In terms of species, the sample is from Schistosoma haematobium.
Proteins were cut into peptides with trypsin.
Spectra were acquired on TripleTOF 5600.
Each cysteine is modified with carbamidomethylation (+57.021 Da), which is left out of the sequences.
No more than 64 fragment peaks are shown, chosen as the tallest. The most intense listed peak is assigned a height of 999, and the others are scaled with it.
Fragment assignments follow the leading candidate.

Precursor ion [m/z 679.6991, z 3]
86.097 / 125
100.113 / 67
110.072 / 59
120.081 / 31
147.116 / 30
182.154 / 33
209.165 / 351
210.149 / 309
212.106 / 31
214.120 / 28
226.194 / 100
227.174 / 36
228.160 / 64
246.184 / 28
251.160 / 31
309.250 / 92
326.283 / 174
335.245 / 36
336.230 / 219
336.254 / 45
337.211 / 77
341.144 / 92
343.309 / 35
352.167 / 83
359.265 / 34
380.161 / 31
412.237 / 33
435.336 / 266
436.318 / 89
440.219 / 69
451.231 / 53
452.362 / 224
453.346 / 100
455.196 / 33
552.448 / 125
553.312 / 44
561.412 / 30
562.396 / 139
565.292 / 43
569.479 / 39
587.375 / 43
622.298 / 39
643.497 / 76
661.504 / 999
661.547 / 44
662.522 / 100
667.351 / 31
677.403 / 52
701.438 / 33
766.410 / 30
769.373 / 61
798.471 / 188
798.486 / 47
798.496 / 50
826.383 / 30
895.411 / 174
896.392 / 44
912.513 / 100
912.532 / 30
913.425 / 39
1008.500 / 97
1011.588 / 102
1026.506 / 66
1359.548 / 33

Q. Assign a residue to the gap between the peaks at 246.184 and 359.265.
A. The two peaks differ by 113.081; this matches leucine or isoleucine (L/I), residue mass 113.084.

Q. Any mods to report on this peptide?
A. None.

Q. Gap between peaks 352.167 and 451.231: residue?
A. The difference is 99.064, which corresponds to valine (V), residue mass 99.068.

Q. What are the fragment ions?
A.
L/I immonium 86.10
H immonium 110.07
F immonium 120.08
y2 246.18
b3 352.17
y3 359.27
int PNEV 440.22
b4 451.23
y5 587.38
b6 622.30
b7 769.37
y7 798.47
b8 826.38
b9-H2O 895.41
b9-NH3 896.39
y8 912.51
b9 913.43
b10-H2O 1008.50
y9 1011.59
b10 1026.51

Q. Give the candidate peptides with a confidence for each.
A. VDHVNGFGSIVNPNEVLVK
Certainty: 0.99
Not ruled out: -

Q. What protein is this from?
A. Dihydrolipoyl dehydrogenase (MS3_00006363, A0A922IQS4), residues 135 to 153; it is shared, with other genes numbering 1.

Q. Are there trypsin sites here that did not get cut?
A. Zero.